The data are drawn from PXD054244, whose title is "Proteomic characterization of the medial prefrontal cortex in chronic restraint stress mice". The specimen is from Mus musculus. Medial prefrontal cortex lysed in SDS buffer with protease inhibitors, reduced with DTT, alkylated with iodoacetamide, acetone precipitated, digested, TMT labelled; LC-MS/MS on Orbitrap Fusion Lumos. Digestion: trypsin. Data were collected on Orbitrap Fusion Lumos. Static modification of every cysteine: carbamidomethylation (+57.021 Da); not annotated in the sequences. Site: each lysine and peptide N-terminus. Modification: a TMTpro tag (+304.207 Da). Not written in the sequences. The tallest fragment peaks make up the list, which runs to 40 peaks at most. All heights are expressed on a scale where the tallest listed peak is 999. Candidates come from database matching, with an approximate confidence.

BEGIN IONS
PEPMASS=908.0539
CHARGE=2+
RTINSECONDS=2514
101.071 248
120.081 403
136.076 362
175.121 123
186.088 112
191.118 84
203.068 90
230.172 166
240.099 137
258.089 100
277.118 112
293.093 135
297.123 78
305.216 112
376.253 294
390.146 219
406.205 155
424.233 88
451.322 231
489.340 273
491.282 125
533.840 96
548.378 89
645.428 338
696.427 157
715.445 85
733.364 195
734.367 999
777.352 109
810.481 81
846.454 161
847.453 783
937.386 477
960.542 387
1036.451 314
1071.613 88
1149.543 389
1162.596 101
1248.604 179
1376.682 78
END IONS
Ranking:
#1 ALPELAGDVPPK (confident)
Theoretical neutral mass: 1814.0799 Da; Precursor mass error: +7.4 ppm; Backbone bonds with an ion: 7 of 11; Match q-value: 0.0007; Measured neutral mass: 1814.093 Da; Order not fixed by the main ion series: P3-E4, L5-D8
Annotated peaks: {"y3": 645.43, "b1": 376.25, "b2": 489.34, "y1": 451.32, "tag ion": 305.22, "y2": 548.38, "b8": 1071.61, "b4": 715.45}